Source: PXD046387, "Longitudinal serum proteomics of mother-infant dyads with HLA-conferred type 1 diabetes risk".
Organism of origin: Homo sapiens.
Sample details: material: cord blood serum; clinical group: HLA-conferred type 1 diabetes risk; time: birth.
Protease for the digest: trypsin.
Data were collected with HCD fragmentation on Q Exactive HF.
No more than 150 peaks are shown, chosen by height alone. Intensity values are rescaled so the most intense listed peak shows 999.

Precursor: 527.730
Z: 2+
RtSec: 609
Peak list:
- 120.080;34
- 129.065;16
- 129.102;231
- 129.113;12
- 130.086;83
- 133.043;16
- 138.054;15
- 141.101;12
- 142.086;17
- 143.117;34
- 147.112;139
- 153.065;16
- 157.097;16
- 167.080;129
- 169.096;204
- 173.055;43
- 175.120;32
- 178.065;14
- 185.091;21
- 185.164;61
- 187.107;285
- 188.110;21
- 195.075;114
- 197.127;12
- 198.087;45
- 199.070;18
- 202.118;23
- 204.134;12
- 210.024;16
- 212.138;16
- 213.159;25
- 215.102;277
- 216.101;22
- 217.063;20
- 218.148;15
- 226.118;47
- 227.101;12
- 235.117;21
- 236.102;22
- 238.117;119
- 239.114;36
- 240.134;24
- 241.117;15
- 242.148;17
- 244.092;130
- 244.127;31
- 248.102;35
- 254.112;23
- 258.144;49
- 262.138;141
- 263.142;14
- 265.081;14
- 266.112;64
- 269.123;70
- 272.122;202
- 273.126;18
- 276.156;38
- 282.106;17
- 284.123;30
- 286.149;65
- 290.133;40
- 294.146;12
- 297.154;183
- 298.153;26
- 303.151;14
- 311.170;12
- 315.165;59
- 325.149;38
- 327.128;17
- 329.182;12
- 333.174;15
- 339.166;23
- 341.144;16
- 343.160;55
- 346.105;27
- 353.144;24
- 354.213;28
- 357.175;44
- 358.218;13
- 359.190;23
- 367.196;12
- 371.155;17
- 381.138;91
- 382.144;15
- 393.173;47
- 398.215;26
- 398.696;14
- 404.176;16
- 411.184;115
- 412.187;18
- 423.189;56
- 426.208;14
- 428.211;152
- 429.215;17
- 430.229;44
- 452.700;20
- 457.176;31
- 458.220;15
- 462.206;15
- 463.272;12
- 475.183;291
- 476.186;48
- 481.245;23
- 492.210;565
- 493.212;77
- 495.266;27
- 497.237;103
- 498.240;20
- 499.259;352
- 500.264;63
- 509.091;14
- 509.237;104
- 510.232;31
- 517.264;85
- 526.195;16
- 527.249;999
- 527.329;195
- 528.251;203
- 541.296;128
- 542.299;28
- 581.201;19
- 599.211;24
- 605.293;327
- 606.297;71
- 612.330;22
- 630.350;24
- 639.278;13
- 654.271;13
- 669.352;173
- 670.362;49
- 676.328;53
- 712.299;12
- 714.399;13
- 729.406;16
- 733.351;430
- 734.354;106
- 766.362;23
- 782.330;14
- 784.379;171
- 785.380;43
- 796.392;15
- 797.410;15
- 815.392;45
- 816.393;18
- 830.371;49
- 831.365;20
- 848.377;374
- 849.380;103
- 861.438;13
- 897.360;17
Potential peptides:
1. VDGALC(+57.02)M(+31.99)EK (prob. 90%)
Mods: carbamidomethylation on C6 and dioxidation on M7 | Molecular formula: C41H71N11O17S2 | Monoisotopic mass: 1053.4471 Da | Bond coverage: 6 of 8 | Protein match: Hemopexin (HPX, P02790) | Location: 403-411 | Protein's organism: Homo sapiens | Measured neutral mass: 1053.445 Da
Peak annotations:
mz,ion
187.107,a2
215.102,b2
129.102,y1-H2O
272.122,b3
147.112,y1
130.086,y1-NH3
315.165,a4
343.160,b4
258.144,y2-H2O
325.149,b4-H2O
276.156,y2
244.127,a3
599.211,y4
254.112,b3-H2O
188.110,a2 13C
581.201,y4-H2O
273.126,b3 13C
133.043,C(cam) immonium
712.299,y5